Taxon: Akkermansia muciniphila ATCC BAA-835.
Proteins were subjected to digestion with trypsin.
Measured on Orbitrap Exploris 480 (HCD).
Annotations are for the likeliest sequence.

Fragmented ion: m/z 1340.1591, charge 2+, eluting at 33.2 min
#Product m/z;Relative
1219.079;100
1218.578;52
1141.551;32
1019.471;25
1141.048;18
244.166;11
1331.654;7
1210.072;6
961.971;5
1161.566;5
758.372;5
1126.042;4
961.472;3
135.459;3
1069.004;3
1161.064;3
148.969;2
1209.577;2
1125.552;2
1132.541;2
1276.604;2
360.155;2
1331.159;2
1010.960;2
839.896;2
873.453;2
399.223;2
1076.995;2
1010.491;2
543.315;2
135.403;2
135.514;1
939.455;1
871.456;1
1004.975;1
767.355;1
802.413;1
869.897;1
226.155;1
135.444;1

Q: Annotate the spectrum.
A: y2 (244.166), y5 (543.315), y7 (802.413), y8 (873.453), y10 (1141.551), y17++ (961.472), y20++ (1141.048), b4 (399.223), b7 (758.372), b8 (871.456), b17++ (939.455), b18++ (1004.975), b19++ (1069.004), b20++ (1125.552), b21++ (1161.064), b22++ (1218.578), y2-H2O (226.155), y20-NH3++ (1132.541), b22-H2O++ (1209.577), b22-NH3++ (1210.072), p-H2O++ (1331.159), p-NH3++ (1331.654), internal-DPF (360.155), y17++ iso1 (961.971), b21++ iso1 (1161.566), b22++ iso1 (1219.079)

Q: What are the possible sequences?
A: LGLDPFDLSGETHRMHAMQLADPK
How sure: confident
Could also be: none found